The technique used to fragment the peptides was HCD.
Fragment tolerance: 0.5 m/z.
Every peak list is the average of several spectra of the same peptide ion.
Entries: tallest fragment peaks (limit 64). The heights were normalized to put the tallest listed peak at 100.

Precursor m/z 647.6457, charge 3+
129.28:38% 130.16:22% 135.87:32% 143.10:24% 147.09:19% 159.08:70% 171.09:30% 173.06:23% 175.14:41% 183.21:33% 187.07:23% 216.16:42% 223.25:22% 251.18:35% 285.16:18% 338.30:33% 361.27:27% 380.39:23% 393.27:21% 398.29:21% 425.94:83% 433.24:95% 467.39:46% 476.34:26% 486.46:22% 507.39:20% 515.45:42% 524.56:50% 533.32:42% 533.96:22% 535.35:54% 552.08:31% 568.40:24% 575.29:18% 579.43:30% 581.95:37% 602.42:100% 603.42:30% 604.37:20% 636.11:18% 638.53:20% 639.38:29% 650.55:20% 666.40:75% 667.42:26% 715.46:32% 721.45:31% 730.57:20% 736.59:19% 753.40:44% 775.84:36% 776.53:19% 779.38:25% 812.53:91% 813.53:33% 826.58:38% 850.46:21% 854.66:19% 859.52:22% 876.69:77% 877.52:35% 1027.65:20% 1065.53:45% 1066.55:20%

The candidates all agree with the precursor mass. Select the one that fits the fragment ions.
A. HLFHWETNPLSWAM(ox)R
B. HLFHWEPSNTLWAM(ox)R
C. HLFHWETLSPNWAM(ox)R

The answer is HLFHWETNPLSWAM(ox)R, option A.

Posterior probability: 95%
Peaks accounted for: 159.08: W immonium | 175.14: y1 | 223.25: a2 | 251.18: b2 | 361.27: b5++ | 393.27: y3 | 398.29: b3 | 425.94: b6++ or b10+++ | 476.34: b7++ | 515.45: y12+++ | 533.32: b8++ | 535.35: b4 | 579.43: y4 | 581.95: b9++ | 638.53: b10++ | 666.40: y5 | 667.42: y5 13C | 721.45: b5 | 779.38: y6 | 850.46: b6 | 1065.53: b8 | 1066.55: b8 13C